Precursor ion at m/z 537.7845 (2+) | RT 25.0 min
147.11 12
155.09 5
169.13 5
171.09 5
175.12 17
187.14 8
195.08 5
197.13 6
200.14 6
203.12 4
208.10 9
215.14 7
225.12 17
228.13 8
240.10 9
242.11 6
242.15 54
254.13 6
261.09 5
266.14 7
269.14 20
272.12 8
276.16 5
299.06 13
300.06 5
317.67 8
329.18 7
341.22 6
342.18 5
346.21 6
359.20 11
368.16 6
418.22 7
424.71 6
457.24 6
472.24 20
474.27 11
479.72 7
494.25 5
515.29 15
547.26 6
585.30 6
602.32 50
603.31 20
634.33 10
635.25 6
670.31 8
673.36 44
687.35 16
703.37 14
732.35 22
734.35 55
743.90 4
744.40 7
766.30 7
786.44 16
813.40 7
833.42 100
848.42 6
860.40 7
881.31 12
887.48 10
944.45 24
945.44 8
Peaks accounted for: y1 (147.11); y2-H2O (200.14); b2-NH3 (225.12); int(QV) (228.13); b2 (242.15); int(ME) (261.09); y3-NH3 (329.18); b3 (341.22); y3 (346.21); y4-NH3 (457.24); y8-H2O²⁺ (472.24); y4 (474.27); y5-H2O (585.30); y5 (603.31); y6 (734.35); y7 (833.42); y8-NH3 (944.45)
Possible identities: {"LQVMEQQAK": "confident"}
Formula: C45H79N13O15S; Calculated monoisotopic mass: 1073.5539 Da; Precursor mass error: +0.5 ppm; Share of listed intensity explained: 43%; Bond coverage: 6 of 8; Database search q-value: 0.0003; Residues whose order the peaks leave open: L1-Q2, Q7-A8

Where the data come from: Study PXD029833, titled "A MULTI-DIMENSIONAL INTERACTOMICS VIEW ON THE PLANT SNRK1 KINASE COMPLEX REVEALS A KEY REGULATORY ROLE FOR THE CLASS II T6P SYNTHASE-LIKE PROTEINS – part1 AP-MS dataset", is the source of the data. In terms of species, the sample is from Arabidopsis thaliana. Digestion was done with trypsin.